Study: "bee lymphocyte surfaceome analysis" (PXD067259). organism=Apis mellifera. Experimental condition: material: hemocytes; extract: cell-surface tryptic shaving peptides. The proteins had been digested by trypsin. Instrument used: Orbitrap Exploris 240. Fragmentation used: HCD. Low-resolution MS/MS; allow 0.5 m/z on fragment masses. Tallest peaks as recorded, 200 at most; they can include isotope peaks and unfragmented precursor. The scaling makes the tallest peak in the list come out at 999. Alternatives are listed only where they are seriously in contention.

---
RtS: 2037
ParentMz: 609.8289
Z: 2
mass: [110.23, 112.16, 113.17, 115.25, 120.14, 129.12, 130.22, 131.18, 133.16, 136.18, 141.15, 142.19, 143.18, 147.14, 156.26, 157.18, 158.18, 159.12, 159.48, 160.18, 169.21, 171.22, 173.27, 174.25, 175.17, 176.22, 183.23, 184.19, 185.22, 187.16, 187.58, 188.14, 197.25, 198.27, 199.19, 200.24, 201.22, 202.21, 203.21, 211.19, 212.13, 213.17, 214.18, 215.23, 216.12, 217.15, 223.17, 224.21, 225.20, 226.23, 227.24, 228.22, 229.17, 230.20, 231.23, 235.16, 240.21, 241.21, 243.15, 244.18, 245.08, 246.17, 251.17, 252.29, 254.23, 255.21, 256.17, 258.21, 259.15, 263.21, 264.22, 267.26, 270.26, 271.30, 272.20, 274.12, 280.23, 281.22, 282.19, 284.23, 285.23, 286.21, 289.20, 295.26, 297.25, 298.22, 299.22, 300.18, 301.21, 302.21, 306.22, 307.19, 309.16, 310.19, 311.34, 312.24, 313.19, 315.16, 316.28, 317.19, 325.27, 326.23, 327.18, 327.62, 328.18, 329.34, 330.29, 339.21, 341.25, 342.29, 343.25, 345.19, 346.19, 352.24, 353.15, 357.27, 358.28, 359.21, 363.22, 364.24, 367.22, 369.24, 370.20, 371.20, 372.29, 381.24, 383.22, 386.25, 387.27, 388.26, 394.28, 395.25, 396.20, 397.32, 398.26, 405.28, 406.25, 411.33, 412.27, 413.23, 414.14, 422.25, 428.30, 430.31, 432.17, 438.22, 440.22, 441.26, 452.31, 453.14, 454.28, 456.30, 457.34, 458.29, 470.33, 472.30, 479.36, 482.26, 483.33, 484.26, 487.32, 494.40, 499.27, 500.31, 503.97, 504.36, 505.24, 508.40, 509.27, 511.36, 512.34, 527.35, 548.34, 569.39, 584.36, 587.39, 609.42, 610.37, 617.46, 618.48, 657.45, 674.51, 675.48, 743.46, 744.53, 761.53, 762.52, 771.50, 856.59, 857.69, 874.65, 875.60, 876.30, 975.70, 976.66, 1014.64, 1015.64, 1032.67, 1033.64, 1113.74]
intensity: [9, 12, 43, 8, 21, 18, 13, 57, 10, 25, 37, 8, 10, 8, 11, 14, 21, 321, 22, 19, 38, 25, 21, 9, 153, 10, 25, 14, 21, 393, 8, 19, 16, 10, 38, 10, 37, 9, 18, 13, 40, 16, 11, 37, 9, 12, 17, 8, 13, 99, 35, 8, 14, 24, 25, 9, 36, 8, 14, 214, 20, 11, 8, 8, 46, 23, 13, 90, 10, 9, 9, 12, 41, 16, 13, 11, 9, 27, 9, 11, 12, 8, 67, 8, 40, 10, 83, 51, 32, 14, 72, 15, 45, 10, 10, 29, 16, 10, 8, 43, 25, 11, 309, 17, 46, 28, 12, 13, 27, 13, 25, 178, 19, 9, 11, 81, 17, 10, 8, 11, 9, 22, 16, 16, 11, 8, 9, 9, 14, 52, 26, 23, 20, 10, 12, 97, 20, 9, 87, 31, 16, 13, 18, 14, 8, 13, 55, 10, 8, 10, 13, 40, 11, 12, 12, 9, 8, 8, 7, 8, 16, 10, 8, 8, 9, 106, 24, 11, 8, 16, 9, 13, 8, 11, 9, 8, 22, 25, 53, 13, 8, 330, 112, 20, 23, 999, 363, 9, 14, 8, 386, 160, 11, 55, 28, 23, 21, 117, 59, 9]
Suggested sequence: DAGTISGLVVMR
Certainty: confident, 99%
Modified residues: none | Elemental formula: C51H91N15O17S | Monoisotopic mass: 1217.6438 Da | Bonds covered: 10 of 11 | Protein: Endoplasmic reticulum chaperone BIP (Hsc70-3, A0A7M6URI6) | Taxon: Apis mellifera | Neutral mass: 1217.643 Da
Annotated peaks:
| m/z | ion |
|---|---|
| 158.18 | y1-NH3 |
| 159.12 | a2 |
| 169.21 | b2-H2O |
| 175.17 | y1 |
| 187.16 | b2 |
| 226.23 | b3-H2O |
| 244.18 | b3 |
| 289.20 | y2-NH3 |
| 306.22 | y2 |
| 317.19 | a4 |
| 327.18 | b4-H2O |
| 345.19 | b4 |
| 388.26 | y3-NH3 |
| 405.28 | y3 |
| 406.25 | y3 M+1 |
| 440.22 | b5-H2O |
| 441.26 | b5-H2O M+1 |
| 504.36 | y4 |
| 505.24 | y4 M+1 |
| 617.46 | y5 |
| 618.48 | y5 M+1 |
| 674.51 | y6 |
| 675.48 | y6 M+1 |
| 744.53 | y7-NH3 |
| 761.53 | y7 |
| 762.52 | y7 M+1 |
| 874.65 | y8 |
| 875.60 | y8 M+1 |
| 975.70 | y9 |
| 976.66 | y9 M+1 |
| 1014.64 | y10-H2O |
| 1032.67 | y10 |
| 1033.64 | y10 M+1 |